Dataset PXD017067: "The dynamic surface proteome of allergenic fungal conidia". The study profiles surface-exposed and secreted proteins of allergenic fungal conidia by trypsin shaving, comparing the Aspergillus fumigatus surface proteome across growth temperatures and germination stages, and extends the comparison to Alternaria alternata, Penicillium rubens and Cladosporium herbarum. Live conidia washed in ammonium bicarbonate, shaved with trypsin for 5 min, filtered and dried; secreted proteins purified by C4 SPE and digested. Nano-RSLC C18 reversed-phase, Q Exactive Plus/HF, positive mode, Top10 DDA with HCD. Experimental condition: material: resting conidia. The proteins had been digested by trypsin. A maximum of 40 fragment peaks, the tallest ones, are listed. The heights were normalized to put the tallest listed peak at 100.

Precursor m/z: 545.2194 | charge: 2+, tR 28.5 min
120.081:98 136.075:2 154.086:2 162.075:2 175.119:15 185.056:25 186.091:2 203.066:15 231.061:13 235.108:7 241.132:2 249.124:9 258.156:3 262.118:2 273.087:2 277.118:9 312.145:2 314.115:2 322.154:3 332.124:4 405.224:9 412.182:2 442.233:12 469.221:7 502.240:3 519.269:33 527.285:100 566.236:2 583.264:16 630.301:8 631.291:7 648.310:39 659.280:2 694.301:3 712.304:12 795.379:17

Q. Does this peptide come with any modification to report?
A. Yes, this peptide has oxidation on M7.

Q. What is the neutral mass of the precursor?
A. It comes to 1088.424 Da, via (m/z − 1.00728) × 2.

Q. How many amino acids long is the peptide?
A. Peptide length = 8 residues.

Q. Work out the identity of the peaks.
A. 175.119 (y1); 322.154 (y2); 469.221 (y3); 583.264 (y4); 712.304 (y5); 231.061 (b2); 258.156 (y2-CH4SO); 405.224 (y3-CH4SO); 519.269 (y4-CH4SO); 566.236 (y4-NH3); 648.310 (y5-CH4SO); 694.301 (y5-H2O); 795.379 (y6-CH4SO); 203.066 (a2); 120.081 (immonium F)

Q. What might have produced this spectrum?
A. DDFENFM[Oxidation]R
Chance of being right: 99%

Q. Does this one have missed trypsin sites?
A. No site was missed.

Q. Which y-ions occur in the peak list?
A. y1, y2, y3, y4 and y5.

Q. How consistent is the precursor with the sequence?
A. Since the calculated m/z is 545.2189, the error works out to +0.9 ppm.

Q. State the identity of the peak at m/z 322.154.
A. m/z 322.154 is labelled y2, which refers to the last 2 residues (MR), charge 1+.